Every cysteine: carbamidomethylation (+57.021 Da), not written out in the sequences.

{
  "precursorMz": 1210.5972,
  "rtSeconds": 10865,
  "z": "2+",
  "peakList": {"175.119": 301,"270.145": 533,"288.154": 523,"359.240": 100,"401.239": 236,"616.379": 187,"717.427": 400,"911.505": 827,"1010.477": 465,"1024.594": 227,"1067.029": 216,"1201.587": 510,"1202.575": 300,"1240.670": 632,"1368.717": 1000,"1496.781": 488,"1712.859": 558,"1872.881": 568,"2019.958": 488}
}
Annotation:
- y14+, 1368.717
- y9+, 911.505
- y12+, 1240.670
- y18+, 1872.881
- y17+, 1712.859
- b3-H2O+, 270.145
- b3+, 288.154
- p-H2O++, 1201.587
- y15+, 1496.781
- y19+, 2019.958
- y19++, 1010.477
- y7+, 717.427
- y1+, 175.119
- b4+, 401.239
- y10+, 1024.594
- y20++, 1067.029
- y6+, 616.379
- y3+, 359.240
ID: SSIIFCSEQGASELGHTASVLAR
Confidence: 99%
Modifications: only the fixed ones
Calculated monoisotopic mass: 2419.1802 Da
Intensity explained: 97%
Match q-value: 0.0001
Organism: Pseudomonas putida
Neutral mass: 2419.180 Da
Stretches of unproven order: S1-I3, S7-E8, G10-A11, S12-E13, G15-H16, A18-V20, L21-A22

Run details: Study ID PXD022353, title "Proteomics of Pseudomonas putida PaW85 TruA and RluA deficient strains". Sampled organism(s): Pseudomonas putida KT2440. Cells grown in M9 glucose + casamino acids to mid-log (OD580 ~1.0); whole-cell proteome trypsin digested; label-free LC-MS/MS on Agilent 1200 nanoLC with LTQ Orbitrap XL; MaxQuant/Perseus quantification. The sample: strain: PaW85 (KT2440 isogenic); material: whole cells; genotype: truA deletion; medium: M9 glucose + casamino acids; time: mid-log phase. For digestion, trypsin was used. Mass spectrometer: LTQ Orbitrap XL.